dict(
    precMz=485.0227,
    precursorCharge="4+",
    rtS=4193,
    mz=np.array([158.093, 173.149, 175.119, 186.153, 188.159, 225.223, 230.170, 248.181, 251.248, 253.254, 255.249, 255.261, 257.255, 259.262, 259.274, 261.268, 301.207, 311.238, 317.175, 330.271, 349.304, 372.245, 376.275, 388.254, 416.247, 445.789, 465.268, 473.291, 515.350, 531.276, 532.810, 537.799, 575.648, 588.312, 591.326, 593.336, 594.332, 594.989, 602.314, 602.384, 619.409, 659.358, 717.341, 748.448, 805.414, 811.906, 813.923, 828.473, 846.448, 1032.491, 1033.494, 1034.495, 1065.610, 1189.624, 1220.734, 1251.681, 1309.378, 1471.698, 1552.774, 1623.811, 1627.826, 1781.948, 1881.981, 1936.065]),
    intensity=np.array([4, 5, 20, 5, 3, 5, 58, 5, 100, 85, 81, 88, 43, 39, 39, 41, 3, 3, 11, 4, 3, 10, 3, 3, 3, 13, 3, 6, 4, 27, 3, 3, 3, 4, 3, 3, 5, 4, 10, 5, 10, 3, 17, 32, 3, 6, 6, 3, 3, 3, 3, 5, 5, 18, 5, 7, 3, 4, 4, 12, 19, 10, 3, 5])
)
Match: [TMT6plex]-WDADK[TMT6plex]DESK[TMT6plex]R, 99%
Modified residues: a TMT 6/10/11-plex tag on the N-terminus, a TMT 6/10/11-plex tag on K5 and a TMT 6/10/11-plex tag on K9
Calculated mass: 1936.0623 Da
Intensity explained: 24%
Protein match: Vitellogenin domain-containing protein (MGAL_10B060088, A0A8B6F476)
Order not fixed by the main ion series: S8-K9
Labelled peaks: whole tag 230.170, y4 748.448, b2 531.276, y1 175.119, b6 1189.624, b4 717.341, y3 619.409, b3 602.314, y3-NH3 602.384, y6 1220.734, y2-NH3 515.350, y1-NH3 158.093, b1 416.247, y3-H2O++ 301.207, a1 388.254, y5-NH3 846.448, b5++ 537.799

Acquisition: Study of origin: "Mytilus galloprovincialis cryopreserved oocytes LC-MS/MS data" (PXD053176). organism=Mytilus galloprovincialis. Conditions of this sample: material: oocytes; multiplexed conditions: seawater control, DMSO 1.5 M, ethylene glycol 1.5 M, each cryoprotectant with flash freezing or monitored slow freezing; fraction: 4. Digestion protease: trypsin. Mass spectrometer used: LTQ Orbitrap Elite.